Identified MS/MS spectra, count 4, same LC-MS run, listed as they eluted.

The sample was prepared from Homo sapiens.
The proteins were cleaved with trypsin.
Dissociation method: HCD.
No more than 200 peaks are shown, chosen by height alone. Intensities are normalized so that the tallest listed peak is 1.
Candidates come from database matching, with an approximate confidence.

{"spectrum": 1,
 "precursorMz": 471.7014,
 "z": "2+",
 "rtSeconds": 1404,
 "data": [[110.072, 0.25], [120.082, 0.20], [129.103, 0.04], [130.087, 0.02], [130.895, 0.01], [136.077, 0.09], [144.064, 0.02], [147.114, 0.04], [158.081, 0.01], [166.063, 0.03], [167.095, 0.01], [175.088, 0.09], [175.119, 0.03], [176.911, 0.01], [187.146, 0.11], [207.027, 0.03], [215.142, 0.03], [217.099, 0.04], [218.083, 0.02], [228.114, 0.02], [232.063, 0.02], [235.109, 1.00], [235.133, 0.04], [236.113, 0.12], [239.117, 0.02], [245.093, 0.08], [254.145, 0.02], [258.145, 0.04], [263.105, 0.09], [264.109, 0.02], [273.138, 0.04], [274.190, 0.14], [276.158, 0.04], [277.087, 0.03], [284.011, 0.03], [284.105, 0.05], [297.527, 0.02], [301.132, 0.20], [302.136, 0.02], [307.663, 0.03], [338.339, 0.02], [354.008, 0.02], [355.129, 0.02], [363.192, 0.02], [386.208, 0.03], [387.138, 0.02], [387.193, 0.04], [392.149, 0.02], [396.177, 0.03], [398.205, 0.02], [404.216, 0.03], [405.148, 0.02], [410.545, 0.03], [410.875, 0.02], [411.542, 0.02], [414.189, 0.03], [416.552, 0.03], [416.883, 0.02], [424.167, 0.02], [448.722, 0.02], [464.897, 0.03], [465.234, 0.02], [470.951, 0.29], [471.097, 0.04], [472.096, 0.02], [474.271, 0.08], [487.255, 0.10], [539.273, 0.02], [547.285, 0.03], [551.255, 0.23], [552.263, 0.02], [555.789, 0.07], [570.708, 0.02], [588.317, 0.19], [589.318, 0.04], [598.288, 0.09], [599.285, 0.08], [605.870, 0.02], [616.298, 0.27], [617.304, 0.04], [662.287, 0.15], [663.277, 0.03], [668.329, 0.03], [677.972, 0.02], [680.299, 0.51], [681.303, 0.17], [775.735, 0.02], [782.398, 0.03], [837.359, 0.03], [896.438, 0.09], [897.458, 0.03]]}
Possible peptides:
* DFEM[Oxidation]QEK - 0.99
Theoretical neutral mass: 941.3800 Da
Precursor error: +8.7 ppm
Explained intensity: 53%
Cleavages seen: 6 of 6
Organism: Homo sapiens
Residues whose order the peaks leave open: none
What each peak is:
- 120.08: F immonium
- 129.10: y1-18
- 130.09: y1-17
- 147.11: y1
- 235.11: a2
- 236.11: a2 M+1
- 245.09: b2-18
- 258.15: y2-18
- 263.11: b2
- 264.11: b2 M+1
- 276.16: y2
- 277.09: int(EM[Oxidation])
- 386.21: y3-18
- 387.14: int(EM[Oxidation]Q-18)
- 387.19: y3-17
- 392.15: b3
- 404.22: y3
- 405.15: int(EM[Oxidation]Q)
- 414.19: y6^2
- 487.26: y4-64
- 551.26: y4
- 552.26: y4 M+1
- 616.30: y5-64
- 617.30: y5-64 M+1
- 662.29: y5-18
- 663.28: y5-17
- 680.30: y5
- 681.30: y5 M+1

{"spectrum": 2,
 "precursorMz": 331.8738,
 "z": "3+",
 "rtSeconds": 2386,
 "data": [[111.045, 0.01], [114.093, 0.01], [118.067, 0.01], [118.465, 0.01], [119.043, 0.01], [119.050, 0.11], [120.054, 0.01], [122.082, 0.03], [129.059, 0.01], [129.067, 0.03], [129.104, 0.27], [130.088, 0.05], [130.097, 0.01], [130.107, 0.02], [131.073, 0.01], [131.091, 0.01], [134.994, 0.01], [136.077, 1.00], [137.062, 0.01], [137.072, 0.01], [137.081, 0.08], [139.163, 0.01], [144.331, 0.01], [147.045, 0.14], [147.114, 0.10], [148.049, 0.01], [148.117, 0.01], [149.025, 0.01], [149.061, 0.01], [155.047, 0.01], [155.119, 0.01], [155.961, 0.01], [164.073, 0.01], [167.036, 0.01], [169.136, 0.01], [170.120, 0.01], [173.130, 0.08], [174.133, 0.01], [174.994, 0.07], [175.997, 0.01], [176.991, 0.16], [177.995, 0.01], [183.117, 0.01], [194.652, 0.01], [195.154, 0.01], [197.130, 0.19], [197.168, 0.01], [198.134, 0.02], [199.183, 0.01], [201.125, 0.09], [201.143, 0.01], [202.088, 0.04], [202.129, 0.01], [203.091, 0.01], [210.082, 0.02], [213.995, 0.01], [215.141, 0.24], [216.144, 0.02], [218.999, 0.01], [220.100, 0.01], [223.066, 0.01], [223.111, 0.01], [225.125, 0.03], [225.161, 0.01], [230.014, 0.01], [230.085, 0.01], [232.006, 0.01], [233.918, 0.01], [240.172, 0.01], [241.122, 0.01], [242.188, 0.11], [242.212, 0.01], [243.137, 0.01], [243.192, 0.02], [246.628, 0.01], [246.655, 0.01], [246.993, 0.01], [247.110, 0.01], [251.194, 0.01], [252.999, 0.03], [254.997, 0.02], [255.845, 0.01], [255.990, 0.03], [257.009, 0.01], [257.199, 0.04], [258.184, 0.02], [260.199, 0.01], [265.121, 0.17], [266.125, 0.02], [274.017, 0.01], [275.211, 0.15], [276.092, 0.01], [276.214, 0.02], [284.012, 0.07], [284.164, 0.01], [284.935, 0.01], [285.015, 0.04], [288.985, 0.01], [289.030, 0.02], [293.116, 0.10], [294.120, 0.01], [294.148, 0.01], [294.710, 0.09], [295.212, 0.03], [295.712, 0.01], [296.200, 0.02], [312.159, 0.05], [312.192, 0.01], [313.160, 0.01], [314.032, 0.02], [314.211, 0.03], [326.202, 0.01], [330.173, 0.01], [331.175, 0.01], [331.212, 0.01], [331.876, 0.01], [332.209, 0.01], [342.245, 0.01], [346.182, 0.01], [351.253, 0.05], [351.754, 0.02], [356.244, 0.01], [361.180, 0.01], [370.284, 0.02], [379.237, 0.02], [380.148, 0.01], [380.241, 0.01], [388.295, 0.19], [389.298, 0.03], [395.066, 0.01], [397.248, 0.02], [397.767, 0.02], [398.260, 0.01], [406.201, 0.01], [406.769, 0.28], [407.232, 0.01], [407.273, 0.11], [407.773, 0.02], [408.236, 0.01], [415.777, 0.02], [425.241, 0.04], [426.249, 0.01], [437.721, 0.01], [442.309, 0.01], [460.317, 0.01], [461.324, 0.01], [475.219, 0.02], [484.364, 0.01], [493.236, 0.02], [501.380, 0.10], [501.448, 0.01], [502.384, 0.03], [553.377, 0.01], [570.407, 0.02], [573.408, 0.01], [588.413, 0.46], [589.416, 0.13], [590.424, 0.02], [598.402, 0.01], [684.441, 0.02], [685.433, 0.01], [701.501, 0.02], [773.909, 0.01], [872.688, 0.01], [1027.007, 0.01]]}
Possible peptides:
* YEISLLKK - 0.99
Theoretical neutral mass: 992.5906 Da
Precursor error: +9.0 ppm
Explained intensity: 74%
Cleavages seen: 7 of 7
Organism: Homo sapiens
Residues whose order the peaks leave open: none
What each peak is:
- 129.10: y1-18
- 130.09: y1-17
- 130.11: y1-18 M+1
- 136.08: Y immonium
- 137.08: Y immonium M+1
- 147.11: y1
- 148.12: y1 M+1
- 173.13: int(IS-28)
- 174.13: int(IS-28) M+1
- 194.65: y3^2
- 195.15: y3^2 M+1
- 201.13: int(IS)
- 202.13: int(IS) M+1
- 215.14: int(EI-28)
- 216.14: int(EI-28) M+1
- 225.13: int(EI-18)
- 242.19: int(LK)
- 243.14: int(EI)
- 243.19: int(LK) M+1
- 251.19: y4^2
- 257.20: y2-18
- 258.18: y2-17
- 265.12: a2
- 266.13: a2 M+1
- 275.21: y2
- 276.21: y2 M+1
- 293.12: b2
- 294.12: b2 M+1
- 294.71: y5^2
- 295.21: y5^2 M+1
- 295.71: y5^2 M+2
- 296.20: int(ISL-18)
- 314.21: int(ISL)
- 326.20: precursor-17^3
- 331.88: precursor^3
- 332.21: precursor^3 M+1
- 342.25: y6-18^2
- 351.25: y6^2
- 351.75: y6^2 M+1
- 370.28: y3-18
- 388.30: y3
- 389.30: y3 M+1
- 406.20: b3
- 406.77: y7-18^2
- 407.27: y7-18^2 M+1
- 407.77: y7-18^2 M+2
- 415.78: y7^2
- 442.31: int(SLLK)
- 475.22: b4-18
- 493.24: b4
- 501.38: y4
- 502.38: y4 M+1
- 570.41: y5-18
- 588.41: y5
- 589.42: y5 M+1
- 590.42: y5 M+2
- 701.50: y6

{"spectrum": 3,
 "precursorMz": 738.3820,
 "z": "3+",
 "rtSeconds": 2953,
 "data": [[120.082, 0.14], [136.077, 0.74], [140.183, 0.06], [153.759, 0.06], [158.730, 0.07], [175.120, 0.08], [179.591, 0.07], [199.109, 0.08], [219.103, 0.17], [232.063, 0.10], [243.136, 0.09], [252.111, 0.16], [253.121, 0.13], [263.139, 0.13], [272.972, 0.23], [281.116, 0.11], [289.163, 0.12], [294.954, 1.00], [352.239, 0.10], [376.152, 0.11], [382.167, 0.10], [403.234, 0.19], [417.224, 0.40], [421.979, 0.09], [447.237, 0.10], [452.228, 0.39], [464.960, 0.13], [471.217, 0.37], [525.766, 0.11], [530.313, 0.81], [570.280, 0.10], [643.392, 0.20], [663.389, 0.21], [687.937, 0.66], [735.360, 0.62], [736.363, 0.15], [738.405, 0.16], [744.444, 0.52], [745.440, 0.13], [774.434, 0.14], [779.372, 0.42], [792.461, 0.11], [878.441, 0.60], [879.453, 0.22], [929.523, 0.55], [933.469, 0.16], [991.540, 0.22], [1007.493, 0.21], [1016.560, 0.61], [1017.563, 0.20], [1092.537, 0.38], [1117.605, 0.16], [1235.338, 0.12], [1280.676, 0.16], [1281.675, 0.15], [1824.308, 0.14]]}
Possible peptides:
* GGHLSPWPTYTSGQTILQNR - 0.99
Theoretical neutral mass: 2212.1025 Da
Precursor error: +9.8 ppm
Explained intensity: 46%
Cleavages seen: 13 of 19
Organism: Homo sapiens
Residues whose order the peaks leave open: G1-H3, L4-S5, P6-W7, P8-T9, G13-Q14
What each peak is:
- 136.08: Y immonium
- 175.12: y1
- 199.11: int(PT)
- 252.11: b3
- 289.16: y2
- 417.22: y3
- 452.23: b5
- 530.31: y4
- 643.39: y5
- 735.36: b7
- 736.36: b7 M+1
- 744.44: y6
- 929.52: y8
- 933.47: b9
- 1016.56: y9
- 1017.56: y9 M+1
- 1117.61: y10
- 1280.68: y11
- 1281.68: y11 M+1

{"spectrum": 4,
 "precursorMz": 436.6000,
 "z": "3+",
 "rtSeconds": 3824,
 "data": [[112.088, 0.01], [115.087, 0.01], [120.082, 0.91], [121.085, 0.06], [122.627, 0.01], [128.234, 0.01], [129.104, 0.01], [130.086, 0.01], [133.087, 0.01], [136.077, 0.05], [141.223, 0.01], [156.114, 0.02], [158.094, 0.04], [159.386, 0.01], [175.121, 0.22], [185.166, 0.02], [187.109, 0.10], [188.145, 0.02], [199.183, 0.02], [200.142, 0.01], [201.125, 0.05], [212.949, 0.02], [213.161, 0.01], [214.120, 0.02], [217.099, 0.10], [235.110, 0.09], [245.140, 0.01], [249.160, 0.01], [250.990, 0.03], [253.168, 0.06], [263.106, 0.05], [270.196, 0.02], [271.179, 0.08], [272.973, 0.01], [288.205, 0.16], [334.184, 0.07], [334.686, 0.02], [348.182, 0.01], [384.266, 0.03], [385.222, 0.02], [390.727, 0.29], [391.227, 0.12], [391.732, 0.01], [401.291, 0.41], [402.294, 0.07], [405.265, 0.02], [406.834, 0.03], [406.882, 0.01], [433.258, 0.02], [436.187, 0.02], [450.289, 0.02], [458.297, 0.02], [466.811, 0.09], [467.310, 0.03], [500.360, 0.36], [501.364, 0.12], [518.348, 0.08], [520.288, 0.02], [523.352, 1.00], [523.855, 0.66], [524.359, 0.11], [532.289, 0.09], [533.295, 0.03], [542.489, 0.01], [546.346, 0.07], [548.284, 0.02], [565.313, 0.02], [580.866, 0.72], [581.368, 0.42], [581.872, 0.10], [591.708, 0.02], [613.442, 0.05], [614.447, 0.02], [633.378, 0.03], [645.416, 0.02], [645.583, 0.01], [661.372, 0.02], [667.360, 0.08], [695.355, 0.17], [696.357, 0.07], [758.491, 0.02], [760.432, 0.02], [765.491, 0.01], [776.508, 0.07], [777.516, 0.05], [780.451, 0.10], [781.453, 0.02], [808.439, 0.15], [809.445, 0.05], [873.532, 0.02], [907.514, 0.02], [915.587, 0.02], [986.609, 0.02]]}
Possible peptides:
* FDIRYIVLLR - 0.90
Theoretical neutral mass: 1306.7761 Da
Precursor error: +1.5 ppm
Explained intensity: 83%
Cleavages seen: 9 of 9
Organism: Homo sapiens
Residues whose order the peaks leave open: none
What each peak is:
- 112.09: R-17 immonium
- 120.08: F immonium
- 121.09: F immonium M+1
- 136.08: Y immonium
- 158.09: y1-17
- 175.12: y1
- 185.17: int(IV-28)
- 213.16: int(IV)
- 235.11: a2
- 263.11: b2
- 270.20: y2-18
- 271.18: y2-17
- 288.21: y2
- 348.18: b5^2
- 384.27: y3-17
- 385.22: int(DIR)
- 401.29: y3
- 402.29: y3 M+1
- 433.26: int(IRY)
- 458.30: y7-17^2
- 466.81: y7^2
- 467.31: y7^2 M+1
- 500.36: y4
- 501.36: y4 M+1
- 523.35: y8^2
- 523.86: y8^2 M+1
- 524.36: y8^2 M+2
- 532.29: b4
- 533.30: b4 M+1
- 546.35: int(IRYI)
- 548.28: int(DIRY)
- 580.87: y9^2
- 581.37: y9^2 M+1
- 581.87: y9^2 M+2
- 613.44: y5
- 614.45: y5 M+1
- 667.36: a5
- 695.36: b5
- 696.36: b5 M+1
- 776.51: y6
- 777.52: y6 M+1
- 780.45: a6
- 781.45: a6 M+1
- 808.44: b6
- 809.45: b6 M+1
- 907.51: b7
- 915.59: y7-17